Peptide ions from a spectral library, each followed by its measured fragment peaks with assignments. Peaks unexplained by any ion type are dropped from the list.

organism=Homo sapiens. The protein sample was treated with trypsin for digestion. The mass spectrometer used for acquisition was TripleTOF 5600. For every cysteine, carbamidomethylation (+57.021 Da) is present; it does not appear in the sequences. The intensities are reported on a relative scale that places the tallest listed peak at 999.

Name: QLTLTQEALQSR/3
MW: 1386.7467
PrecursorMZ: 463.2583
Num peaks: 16
86.094 340 imm(L/I)
101.072 180 a1
214.156 129 a2
230.116 154 internal TQ
242.149 334 b2
262.155 340 y2
325.184 260 b3-H2O
343.198 231 b3
390.211 999 y3
438.264 129 b4-H2O
503.293 579 y4
557.340 180 b5
574.341 859 y5
685.389 641 b6
703.387 758 y6
814.422 234 b7
Conf.: high, 99%

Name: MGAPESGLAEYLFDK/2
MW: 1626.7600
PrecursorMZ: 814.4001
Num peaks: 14
86.096 493 imm(L/I)
120.082 495 imm(F)
189.071 409 b2
244.127 129 y2-H2O
262.138 213 y2
298.143 211 internal APE
522.292 263 y4
885.426 166 y7
998.528 163 y8
1055.553 130 y9
1142.589 999 y10
1253.626 161 y11-H2O
1271.617 229 y11
1368.672 261 y12
Conf.: high, 99%

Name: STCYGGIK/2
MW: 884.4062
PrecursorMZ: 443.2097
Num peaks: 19
86.099 38 imm(L/I)
130.088 38 y1-NH3
133.045 41 imm(C(cam))
136.077 42 imm(Y)
147.113 38 y1
161.092 122 a2
189.090 204 b2
260.198 51 y2
278.112 68 internal YGG
331.103 52 b3-H2O
349.170 105 y6(2+)
374.242 103 y4
399.697 54 y7(2+)
434.205 169 precursor-H2O(2+)
438.144 80 internal CYGG
537.300 364 y5
680.309 46 y6-NH3
697.343 999 y6
798.366 55 y7
Conf.: high, 99%

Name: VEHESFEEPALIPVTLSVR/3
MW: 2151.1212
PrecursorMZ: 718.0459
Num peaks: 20
86.096 175 imm(L/I)
175.118 93 y1
282.182 72 internal PAL
366.181 90 b3
386.242 122 y7(2+)
542.734 105 b9(2+)
575.349 190 y5
582.245 60 b5
634.799 76 b11(2+)
674.426 65 y6
729.309 76 b6
771.481 999 y7
840.352 76 b7-H2O
858.372 70 b7
884.563 119 y8
987.416 273 b8
997.636 73 y9
1155.489 196 b10
1268.591 241 b11
1381.649 89 b12
Conf.: high, 99%